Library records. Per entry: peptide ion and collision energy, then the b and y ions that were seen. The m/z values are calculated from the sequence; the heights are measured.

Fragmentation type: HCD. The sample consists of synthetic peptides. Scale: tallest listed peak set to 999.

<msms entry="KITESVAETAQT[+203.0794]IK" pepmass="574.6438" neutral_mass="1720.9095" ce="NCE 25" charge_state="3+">
<mz>147.113 242.186 260.197 343.234 472.277 480.256 559.309 658.377 692.383 729.414 763.420 858.457 864.467 959.504 993.510 1030.542 1158.600</mz>
<rel_int>383 453 198 116 314 81 290 999 372 488 198 465 221 198 93 221 70</rel_int>
<annotation>"y1" "b2" "y2" "b3" "b4" "b9^2" "b5" "b6" "y4" "b7" "y5" "b8" "y6" "b9" "y7" "b10" "b11"</annotation>
</msms>

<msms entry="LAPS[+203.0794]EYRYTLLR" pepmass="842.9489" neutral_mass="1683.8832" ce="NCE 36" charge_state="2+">
<mz>175.119 185.128 288.203 492.785 665.398 750.888 786.407 984.562 1510.779</mz>
<rel_int>999 140 50 450 160 490 80 40 70</rel_int>
<annotation>"y1" "b2" "y2" "y7^2" "y5" "y10^2" "y11^2" "y7" "b11"</annotation>
</msms>

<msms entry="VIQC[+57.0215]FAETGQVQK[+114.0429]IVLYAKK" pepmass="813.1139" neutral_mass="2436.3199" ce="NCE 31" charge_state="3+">
<mz>147.113 213.160 275.208 341.218 346.245 509.308 622.392 721.461 744.948 795.472 834.545 859.994 895.512 969.046 1049.062 1076.683 1113.091 1204.741</mz>
<rel_int>370 729 280 460 260 609 360 559 450 589 310 440 969 819 999 480 529 360</rel_int>
<annotation>"y1" "b2" "y2" "b3" "y3" "y4" "y5" "y6" "y12^2" "y13^2" "y7" "y14^2" "y15^2" "y16^2" "y17^2" "y8" "y18^2" "y9"</annotation>
</msms>

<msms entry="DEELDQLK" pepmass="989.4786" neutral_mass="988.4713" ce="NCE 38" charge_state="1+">
<mz>147.113 245.077 260.197 374.119 388.255 487.203 503.282 602.230 616.366 730.289</mz>
<rel_int>150 989 150 999 80 150 130 110 50 20</rel_int>
<annotation>"y1" "b2" "y2" "b3" "y3" "b4" "y4" "b5" "y5" "b6"</annotation>
</msms>